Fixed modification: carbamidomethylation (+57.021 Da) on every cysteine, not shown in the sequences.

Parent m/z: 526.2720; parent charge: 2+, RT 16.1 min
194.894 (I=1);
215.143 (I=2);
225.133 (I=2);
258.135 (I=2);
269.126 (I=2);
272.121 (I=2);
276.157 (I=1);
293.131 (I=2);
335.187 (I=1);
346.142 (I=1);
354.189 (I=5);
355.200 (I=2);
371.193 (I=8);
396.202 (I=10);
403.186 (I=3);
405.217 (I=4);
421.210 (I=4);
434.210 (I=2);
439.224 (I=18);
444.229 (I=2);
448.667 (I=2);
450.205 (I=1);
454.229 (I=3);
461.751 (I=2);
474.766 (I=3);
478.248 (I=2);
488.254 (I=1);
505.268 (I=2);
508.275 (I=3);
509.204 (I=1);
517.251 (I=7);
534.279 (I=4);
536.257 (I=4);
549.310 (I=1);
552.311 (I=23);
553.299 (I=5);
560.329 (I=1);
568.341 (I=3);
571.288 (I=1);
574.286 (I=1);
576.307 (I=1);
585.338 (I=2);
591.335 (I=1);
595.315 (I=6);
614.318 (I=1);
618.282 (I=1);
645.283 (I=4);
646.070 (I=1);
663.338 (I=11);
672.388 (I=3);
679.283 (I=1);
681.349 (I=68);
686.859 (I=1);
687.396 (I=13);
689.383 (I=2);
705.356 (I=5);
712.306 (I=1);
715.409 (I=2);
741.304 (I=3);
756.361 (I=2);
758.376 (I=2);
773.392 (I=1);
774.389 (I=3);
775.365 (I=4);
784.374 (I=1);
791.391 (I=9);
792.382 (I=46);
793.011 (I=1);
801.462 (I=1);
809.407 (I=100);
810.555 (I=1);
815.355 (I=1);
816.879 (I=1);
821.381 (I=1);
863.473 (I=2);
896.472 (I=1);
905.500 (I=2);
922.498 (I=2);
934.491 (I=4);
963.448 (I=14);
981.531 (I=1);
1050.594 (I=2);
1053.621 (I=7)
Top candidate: ELQELYEK (prob. 0.99)
Mods: none
Intensity explained: 65%
Bond coverage: 6 of 7
Interpreted peaks: 215.143 a2, 276.157 y2, 371.193 b3, 396.202 y6-18^2, 421.210 y3-18, 439.224 y3, 461.751 y7^2, 552.311 y4, 595.315 b5-18, 663.338 y5-18, 681.349 y5, 758.376 b6-18, 791.391 y6-18, 792.382 y6-17, 809.407 y6, 922.498 y7

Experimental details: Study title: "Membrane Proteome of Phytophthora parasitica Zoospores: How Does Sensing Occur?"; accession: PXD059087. The sample was taken from Phytophthora nicotianae. Enzyme: trypsin. MS/MS acquired on timsTOF Pro.